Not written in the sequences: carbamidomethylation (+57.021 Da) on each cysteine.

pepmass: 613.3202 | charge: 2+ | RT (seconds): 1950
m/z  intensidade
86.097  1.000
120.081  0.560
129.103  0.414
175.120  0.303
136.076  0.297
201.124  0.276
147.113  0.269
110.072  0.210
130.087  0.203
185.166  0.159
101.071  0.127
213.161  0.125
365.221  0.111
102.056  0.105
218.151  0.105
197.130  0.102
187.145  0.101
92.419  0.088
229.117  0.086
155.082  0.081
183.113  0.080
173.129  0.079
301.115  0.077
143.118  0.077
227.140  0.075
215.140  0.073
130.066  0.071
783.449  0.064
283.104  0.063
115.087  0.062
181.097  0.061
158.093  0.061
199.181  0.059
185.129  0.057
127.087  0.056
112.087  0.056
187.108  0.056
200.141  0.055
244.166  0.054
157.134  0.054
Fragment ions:
m/z 147.113: y1 +K
m/z 218.151: y2 +A
m/z 365.221: y3 +F
m/z 301.115: b3 +QDG
m/z 129.103: y1-H2O
m/z 130.087: y1-NH3
m/z 200.141: y2-H2O
m/z 201.124: y2-NH3
m/z 283.104: b3-H2O
m/z 101.071: a1
m/z 120.081: imm. F
Peptide call: QDGQFSVVFAK, probable, 90%
Modifications: none; Chemical formula: C56H84N14O17; Calculated mass: 1224.6139 Da; Precursor mass error: +9.8 ppm; Explained intensity: 38%; Bond coverage: 4 of 10; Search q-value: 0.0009; Protein match: Alpha-2-HS-glycoprotein (AHSG, O70159); Taxon: Cavia porcellus; Measured neutral mass: 1224.626 Da; Order not fixed by the main ion series: Q1-G3, Q4-V8

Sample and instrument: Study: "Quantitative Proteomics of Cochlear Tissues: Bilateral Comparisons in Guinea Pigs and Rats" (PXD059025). The study covers Rattus norvegicus and Cavia porcellus. Whole cochlea protein extraction, SDS-PAGE separation (about 90 µg protein), in-gel trypsin digestion of gel slices; nanoLC (UltiMate 3000) on Q Exactive Orbitrap, data-dependent top-10 MS/MS, label-free. The enzyme used for digestion was trypsin. Mass spectrometer Q Exactive, fragmentation HCD.